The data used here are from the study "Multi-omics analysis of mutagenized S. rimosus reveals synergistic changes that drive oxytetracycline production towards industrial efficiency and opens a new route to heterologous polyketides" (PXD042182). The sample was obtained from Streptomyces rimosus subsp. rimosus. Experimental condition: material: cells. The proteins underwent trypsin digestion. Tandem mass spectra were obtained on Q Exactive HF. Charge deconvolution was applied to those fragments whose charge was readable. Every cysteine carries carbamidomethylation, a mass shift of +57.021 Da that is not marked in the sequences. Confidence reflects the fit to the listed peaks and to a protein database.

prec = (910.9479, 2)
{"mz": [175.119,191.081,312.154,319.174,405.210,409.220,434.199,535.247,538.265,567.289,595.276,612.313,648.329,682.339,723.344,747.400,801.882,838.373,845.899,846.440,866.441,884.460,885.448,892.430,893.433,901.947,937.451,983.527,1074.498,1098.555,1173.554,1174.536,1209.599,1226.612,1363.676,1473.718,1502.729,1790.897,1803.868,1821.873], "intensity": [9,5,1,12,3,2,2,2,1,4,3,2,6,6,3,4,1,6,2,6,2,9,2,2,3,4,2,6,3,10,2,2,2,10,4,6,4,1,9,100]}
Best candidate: LSEQHQDVHVLTDGSR, probability 99%
Precursor error: -0.0 ppm
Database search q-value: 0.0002
Order taken from the database: L1-Q4, G14-S15
Fragment annotation: 175.119 (y1), 312.154 (b3-H2O), 319.174 (y3), 434.199 (y4), 535.247 (y5), 648.329 (y6), 682.339 (y12²⁺), 723.344 (b6), 747.400 (y7), 801.882 (y14-H2O²⁺), 838.373 (b7), 845.899 (y15-NH3²⁺), 866.441 (y8-H2O), 884.460 (y8), 901.947 (parent-H2O²⁺), 983.527 (y9), 1074.498 (b9), 1098.555 (y10), 1173.554 (b10), 1209.599 (y11-NH3), 1226.612 (y11), 1363.676 (y12), 1473.718 (y13-H2O), 1502.729 (b13)